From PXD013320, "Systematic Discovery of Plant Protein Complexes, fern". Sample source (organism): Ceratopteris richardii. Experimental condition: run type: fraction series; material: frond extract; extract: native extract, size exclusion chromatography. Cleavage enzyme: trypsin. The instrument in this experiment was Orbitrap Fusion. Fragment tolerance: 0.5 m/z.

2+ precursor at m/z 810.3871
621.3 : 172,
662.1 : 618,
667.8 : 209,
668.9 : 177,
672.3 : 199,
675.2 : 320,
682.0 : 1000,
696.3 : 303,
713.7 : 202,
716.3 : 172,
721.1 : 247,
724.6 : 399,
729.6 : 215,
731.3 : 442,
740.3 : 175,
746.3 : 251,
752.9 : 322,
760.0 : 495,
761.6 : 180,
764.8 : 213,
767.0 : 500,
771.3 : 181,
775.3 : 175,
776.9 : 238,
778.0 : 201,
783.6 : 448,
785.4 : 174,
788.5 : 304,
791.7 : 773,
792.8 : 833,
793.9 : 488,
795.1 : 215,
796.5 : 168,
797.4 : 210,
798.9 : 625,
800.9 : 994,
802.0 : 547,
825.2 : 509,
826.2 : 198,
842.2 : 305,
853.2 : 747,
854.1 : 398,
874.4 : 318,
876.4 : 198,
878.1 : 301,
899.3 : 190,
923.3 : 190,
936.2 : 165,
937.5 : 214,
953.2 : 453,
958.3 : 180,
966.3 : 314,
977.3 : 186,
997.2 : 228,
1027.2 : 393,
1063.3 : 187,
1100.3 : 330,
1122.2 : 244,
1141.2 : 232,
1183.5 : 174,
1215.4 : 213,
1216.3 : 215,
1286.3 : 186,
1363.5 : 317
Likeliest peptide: IGSFDFQYGGQSSVK
Certainty: highly likely, 90%
Also possible: none in contention
Modified residues: none
Chemical formula: C73H106N18O24
Calculated mass: 1618.7627 Da
Precursor error: -1.9 ppm
Intensity explained: 19%
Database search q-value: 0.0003
Precursor neutral mass: 1618.760 Da
Residues whose order the peaks leave open: I1-F4, G9-K15
Peak assignments: y7 (662.1) | p-H2O++ (800.9) | y8 (825.2) | y8 M+1 (826.2) | y9-NH3 (936.2) | y9 (953.2) | b8 (958.3) | b9-H2O (997.2) | y10 (1100.3) | y11 (1215.4)